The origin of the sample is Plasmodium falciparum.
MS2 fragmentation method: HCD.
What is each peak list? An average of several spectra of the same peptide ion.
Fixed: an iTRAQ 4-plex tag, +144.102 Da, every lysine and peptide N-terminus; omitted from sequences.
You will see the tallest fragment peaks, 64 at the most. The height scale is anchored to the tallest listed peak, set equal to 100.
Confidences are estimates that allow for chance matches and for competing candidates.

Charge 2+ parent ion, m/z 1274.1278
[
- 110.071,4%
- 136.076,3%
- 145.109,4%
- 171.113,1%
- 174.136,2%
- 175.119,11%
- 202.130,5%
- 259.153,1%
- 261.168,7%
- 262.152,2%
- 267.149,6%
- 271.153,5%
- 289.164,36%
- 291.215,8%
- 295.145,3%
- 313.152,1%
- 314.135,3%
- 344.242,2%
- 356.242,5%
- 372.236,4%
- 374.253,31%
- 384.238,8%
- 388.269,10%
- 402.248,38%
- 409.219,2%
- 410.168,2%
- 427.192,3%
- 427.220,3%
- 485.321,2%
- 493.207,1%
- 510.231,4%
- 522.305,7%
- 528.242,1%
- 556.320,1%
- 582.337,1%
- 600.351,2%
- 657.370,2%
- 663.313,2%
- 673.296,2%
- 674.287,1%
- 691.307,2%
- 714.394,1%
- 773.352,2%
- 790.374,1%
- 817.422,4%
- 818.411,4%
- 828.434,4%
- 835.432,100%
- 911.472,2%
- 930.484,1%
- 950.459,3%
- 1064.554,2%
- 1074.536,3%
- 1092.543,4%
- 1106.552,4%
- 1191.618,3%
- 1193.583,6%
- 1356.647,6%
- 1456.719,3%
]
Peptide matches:
1. GSIPTGGNTYVYSGVDPSELFSR | 99%
Chemical formula: C110[13C]3H171N28[15N]O38; Calculated monoisotopic mass: 2546.2411 Da; Order not fixed by the main ion series: P4-T5, T9-Y10, G14-V15, P17-E19
Fragment assignments:
835.43 y7
402.25 b3
289.16 b2
374.25 a3
175.12 y1
384.24 b3-18
522.31 y4
261.17 a2
1356.65 y12
1193.58 y11
271.15 b2-18
202.13 b1
817.42 y7-18
145.11 whole tag
1106.55 y10
818.41 y7-17
1092.54 b10
828.43 b8
950.46 y8
1191.62 b11
314.14 internal-PSE
427.19 internal-PTGGN
136.08 imm(Y)
427.22 internal-PSEL
1074.54 b10-18
409.22 y3
262.15 y2
600.35 b5
1064.55 a10
657.37 b6
911.47 b9-18
174.14 a1
528.24 internal-PTGGNT
714.39 b7
582.34 b5-18
313.15 internal-PTGG